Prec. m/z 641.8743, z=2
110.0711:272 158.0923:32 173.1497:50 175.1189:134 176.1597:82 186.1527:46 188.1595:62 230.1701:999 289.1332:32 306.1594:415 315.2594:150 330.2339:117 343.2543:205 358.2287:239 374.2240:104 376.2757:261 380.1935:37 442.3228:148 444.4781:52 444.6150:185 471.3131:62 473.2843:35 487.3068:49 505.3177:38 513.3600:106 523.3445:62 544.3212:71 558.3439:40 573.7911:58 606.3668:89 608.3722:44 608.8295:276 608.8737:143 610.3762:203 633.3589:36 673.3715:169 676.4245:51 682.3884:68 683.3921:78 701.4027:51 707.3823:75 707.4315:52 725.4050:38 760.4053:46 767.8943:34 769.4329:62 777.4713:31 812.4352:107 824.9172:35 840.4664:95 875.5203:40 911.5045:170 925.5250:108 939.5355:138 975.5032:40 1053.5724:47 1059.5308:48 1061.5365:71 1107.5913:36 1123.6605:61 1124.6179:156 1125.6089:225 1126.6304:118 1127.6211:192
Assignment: (+229.16)-QLSDSFK(+229.16)
Est. probability: 0.99
PTMs: a TMT 6/10/11-plex tag on the N-terminus and a TMT 6/10/11-plex tag on K7
Mass error: +0.5 ppm
Matched intensity: 34%
Cleavages seen: 6 of 6
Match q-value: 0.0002
Source protein: FACT complex subunit SSRP1 (Ssrp1, Q04931)
Protein's organism: Rattus norvegicus
Order not fixed by the main ion series: none
Identified fragments:
230.17 → whole tag
376.28 → y1
358.23 → b1
610.38 → y3
673.37 → b4
330.23 → a1
925.53 → y6
812.44 → y5
523.34 → y2
471.31 → b2
760.41 → b5
558.34 → b3
725.41 → y4
633.36 → precursor-17(2+)

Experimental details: The sample was sourced from Rattus norvegicus. Sample details: strain: INS-1E; material: cell lysate; medium: Krebs-Ringer bicarbonate HEPES buffer; multiplexed conditions: high glucose 16.7 mM and low glucose 2.5 mM at 5, 30 and 60 min. Protein cleavage by trypsin. MS instrument: LTQ Orbitrap Elite.